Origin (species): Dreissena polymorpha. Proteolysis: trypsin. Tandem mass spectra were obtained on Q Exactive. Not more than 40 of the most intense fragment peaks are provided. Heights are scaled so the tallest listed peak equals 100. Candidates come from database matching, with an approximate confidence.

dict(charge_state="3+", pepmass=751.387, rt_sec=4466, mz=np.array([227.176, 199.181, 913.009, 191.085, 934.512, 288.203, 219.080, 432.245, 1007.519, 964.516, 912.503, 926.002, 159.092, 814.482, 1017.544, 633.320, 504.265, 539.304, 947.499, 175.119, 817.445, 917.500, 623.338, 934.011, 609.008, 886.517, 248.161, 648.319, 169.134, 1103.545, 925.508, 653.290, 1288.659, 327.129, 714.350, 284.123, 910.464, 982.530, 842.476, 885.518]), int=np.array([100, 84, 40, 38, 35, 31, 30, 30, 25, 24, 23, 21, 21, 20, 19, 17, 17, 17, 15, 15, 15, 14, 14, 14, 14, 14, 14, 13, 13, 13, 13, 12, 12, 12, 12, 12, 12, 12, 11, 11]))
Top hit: SMAEFNERPIIFALSNPTSK
Conf.: strong
Calculated monoisotopic mass: 2251.1307 Da; Intensity explained: 29%; Backbone bonds with an ion: 7 of 19; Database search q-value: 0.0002; Residues whose order the peaks leave open: S1-M2, A3-E4, F5-I10, A13-L14, S15-N16, P17-K20
Peak annotations: y3-H2O^2 (159.092), a2 (191.085), b2 (219.080), y4 (432.245), y10^2 (539.304), y6 (633.320), y8 (817.445), y16^2 (917.500), y9-NH3 (947.499), y9 (964.516), y18^2 (1017.544), b11 (1288.659)